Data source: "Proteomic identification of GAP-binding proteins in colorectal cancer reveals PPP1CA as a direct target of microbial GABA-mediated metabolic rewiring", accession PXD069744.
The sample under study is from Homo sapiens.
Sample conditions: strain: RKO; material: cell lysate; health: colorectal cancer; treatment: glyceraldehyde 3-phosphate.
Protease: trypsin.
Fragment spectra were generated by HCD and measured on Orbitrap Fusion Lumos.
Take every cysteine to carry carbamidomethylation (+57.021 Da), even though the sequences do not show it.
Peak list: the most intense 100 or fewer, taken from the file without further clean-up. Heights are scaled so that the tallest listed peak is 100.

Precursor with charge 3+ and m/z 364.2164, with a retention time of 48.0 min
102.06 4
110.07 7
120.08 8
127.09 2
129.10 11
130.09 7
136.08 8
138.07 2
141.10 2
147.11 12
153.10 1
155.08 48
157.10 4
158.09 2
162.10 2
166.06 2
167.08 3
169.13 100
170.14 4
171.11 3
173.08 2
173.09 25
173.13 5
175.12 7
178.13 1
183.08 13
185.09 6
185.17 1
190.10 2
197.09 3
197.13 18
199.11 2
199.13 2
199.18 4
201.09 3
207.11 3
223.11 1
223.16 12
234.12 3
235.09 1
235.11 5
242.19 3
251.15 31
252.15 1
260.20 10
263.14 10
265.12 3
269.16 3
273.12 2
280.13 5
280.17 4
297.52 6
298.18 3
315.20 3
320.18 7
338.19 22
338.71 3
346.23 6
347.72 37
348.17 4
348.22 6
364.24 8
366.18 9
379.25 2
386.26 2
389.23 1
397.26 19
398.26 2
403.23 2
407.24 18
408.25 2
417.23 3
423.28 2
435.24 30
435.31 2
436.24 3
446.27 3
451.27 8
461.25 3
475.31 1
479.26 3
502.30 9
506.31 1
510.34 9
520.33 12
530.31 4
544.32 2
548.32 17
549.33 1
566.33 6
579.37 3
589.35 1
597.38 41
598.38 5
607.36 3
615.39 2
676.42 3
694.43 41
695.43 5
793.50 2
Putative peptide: EAPVPSLHLK
Confidence in the match: very high
Formula: C50H83N13O14
Calculated monoisotopic mass: 1089.6182 Da
Precursor error: +8.4 ppm
Share of listed intensity explained: 47%
Protein match: Adipose-secreted signaling protein (ADISSP, Q9GZN8)
Precursor neutral mass: 1089.627 Da
Marked peaks: 102.06 (a(1)); 110.07 (Imm-H); 129.10 (y(1)-H2O); 130.09 (y(1)-NH3); 147.11 (y(1)); 173.09 (a(2)); 183.08 (b(2)-H2O); 199.13 (y(3)(2+)); 201.09 (b(2)); 242.19 (y(2)-H2O); 260.20 (y(2)); 280.13 (b(3)-H2O); 280.17 (internal-PSL-H2O); 297.52 (y(8)(3+)); 298.18 (internal-PSL); 320.18 (internal-SLH-H2O); 338.19 (internal-SLH); 338.71 (y(6)-H2O(2+)); 347.72 (y(6)(2+)); 348.22 (y(6)(2+) 13C); 379.25 (y(3)-H2O); 397.26 (y(3)); 398.26 (y(3) 13C); 435.24 (internal-PSLH); 436.24 (internal-PSLH 13C); 451.27 (internal-SLHL); 510.34 (y(4)); 548.32 (internal-PSLHL); 549.33 (internal-PSLHL 13C); 579.37 (y(5)-H2O); 597.38 (y(5)); 598.38 (y(5) 13C); 676.42 (y(6)-H2O); 694.43 (y(6)); 695.43 (y(6) 13C); 793.50 (y(7))